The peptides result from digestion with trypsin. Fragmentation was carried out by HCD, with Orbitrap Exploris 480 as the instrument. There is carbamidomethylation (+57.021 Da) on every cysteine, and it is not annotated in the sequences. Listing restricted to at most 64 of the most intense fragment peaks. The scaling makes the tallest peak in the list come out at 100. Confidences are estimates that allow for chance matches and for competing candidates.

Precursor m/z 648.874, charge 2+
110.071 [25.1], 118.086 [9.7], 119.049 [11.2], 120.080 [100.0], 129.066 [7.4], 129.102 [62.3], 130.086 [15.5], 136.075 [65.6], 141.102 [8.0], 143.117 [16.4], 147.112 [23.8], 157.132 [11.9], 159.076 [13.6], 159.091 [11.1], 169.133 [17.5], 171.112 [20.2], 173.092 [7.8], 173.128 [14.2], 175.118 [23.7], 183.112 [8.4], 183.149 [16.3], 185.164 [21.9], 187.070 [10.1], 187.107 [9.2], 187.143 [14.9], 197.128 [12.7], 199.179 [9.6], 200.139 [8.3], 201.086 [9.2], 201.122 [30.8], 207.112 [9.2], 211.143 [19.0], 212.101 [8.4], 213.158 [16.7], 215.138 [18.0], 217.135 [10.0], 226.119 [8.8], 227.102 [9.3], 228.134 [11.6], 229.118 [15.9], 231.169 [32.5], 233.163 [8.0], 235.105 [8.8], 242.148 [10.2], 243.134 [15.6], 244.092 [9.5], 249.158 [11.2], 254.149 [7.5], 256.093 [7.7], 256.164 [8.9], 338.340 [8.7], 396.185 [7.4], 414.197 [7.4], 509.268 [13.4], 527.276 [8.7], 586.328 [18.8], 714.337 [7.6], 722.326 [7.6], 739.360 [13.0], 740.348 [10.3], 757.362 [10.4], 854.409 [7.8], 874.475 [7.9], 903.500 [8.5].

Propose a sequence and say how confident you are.
ELGNIETPIVLV
Chance of being right: 0.99

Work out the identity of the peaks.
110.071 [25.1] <?>, 118.086 [9.7] <y1>, 119.049 [11.2] <?>, 120.080 [100.0] <?>, 129.066 [7.4] <?>, 129.102 [62.3] <?>, 130.086 [15.5] <?>, 136.075 [65.6] <?>, 141.102 [8.0] <?>, 143.117 [16.4] <?>, 147.112 [23.8] <?>, 157.132 [11.9] <?>, 159.076 [13.6] <?>, 159.091 [11.1] <?>, 169.133 [17.5] <?>, 171.112 [20.2] <?>, 173.092 [7.8] <?>, 173.128 [14.2] <?>, 175.118 [23.7] <?>, 183.112 [8.4] <?>, 183.149 [16.3] <?>, 185.164 [21.9] <?>, 187.070 [10.1] <?>, 187.107 [9.2] <?>, 187.143 [14.9] <?>, 197.128 [12.7] <?>, 199.179 [9.6] <?>, 200.139 [8.3] <?>, 201.086 [9.2] <?>, 201.122 [30.8] <?>, 207.112 [9.2] <?>, 211.143 [19.0] <?>, 212.101 [8.4] <?>, 213.158 [16.7] <y2-H2O>, 215.138 [18.0] <a2>, 217.135 [10.0] <?>, 226.119 [8.8] <?>, 227.102 [9.3] <?>, 228.134 [11.6] <?>, 229.118 [15.9] <?>, 231.169 [32.5] <y2>, 233.163 [8.0] <?>, 235.105 [8.8] <?>, 242.148 [10.2] <?>, 243.134 [15.6] <b2>, 244.092 [9.5] <?>, 249.158 [11.2] <?>, 254.149 [7.5] <?>, 256.093 [7.7] <?>, 256.164 [8.9] <?>, 338.340 [8.7] <?>, 396.185 [7.4] <b4-H2O>, 414.197 [7.4] <b4>, 509.268 [13.4] <b5-H2O>, 527.276 [8.7] <b5>, 586.328 [18.8] <?>, 714.337 [7.6] <?>, 722.326 [7.6] <?>, 739.360 [13.0] <b7-H2O>, 740.348 [10.3] <b7-NH3>, 757.362 [10.4] <b7>, 854.409 [7.8] <b8>, 874.475 [7.9] <?>, 903.500 [8.5] <?>.